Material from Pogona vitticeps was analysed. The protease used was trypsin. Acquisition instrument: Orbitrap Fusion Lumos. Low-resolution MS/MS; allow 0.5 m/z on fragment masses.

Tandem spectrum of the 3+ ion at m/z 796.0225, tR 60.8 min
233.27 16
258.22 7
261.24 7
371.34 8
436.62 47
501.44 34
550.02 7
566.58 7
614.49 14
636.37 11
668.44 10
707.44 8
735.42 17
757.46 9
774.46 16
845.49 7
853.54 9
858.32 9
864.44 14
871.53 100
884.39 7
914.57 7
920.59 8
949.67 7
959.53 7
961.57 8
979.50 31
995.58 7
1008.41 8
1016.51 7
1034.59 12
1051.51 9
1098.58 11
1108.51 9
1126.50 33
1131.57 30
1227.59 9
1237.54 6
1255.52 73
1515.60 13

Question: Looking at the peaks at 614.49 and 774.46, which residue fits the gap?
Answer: The spacing comes out at 159.97. That corresponds to cysteine (C) with carbamidomethylation, residue mass 160.03.

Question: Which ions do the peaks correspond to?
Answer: [(436.62, "y8++"), (501.44, "y5+"), (566.58, "y10++"), (614.49, "y6+"), (636.37, "b5+"), (707.44, "a6+"), (735.42, "b6+"), (757.46, "y7-NH3+"), (774.46, "y7+"), (853.54, "y8-H2O+"), (864.44, "b7+"), (871.53, "y8+"), (961.57, "b8-H2O+"), (979.50, "b8+"), (1016.51, "y9-H2O+"), (1034.59, "y9+"), (1098.58, "a9+"), (1108.51, "b9-H2O+"), (1126.50, "b9+"), (1131.57, "y10+"), (1227.59, "a10+"), (1237.54, "b10-H2O+"), (1255.52, "b10+"), (1515.60, "b12+")]

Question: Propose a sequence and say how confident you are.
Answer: GFMYHVEDFEPYPC(cam)LPAEGK
Est. probability: 0.99